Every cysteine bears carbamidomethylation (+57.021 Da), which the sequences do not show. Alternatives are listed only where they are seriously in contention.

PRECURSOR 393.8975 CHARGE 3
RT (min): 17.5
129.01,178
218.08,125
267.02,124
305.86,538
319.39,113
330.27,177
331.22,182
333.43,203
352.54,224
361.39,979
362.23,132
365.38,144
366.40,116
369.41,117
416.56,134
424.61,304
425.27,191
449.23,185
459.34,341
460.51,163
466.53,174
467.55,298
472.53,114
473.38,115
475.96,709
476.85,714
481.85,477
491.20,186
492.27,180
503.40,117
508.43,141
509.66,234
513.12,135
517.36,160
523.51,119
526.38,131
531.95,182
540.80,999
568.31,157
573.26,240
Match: VKHLENQIAK (0.99)
PTMs: none
Molecular formula: C52H90N16O15
Precursor mass error: -5.5 ppm
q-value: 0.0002
Peak annotations: y2 at 218.08, y3 at 331.22, b6^2+ at 361.39, b3 at 365.38, b7^2+ at 425.27, y4 at 459.34, y8^2+ at 476.85, b8^2+ at 481.85, b9^2+ at 517.36, y9^2+ at 540.80, y5 at 573.26

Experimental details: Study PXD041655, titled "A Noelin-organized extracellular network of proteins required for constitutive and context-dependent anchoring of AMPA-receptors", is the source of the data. The study's record names Mus musculus and Rattus norvegicus. Experimental condition: method: Orbitrap Elite, nanoLC-MS/MS, CID top-10, positive; genotype: wild type; treatment: affinity purification with anti-GluA1-4 antibody mix. The peptides come from proteins digested with trypsin. Fragment ions were generated by CID. The fragment scans are low resolution (about ±0.5 m/z).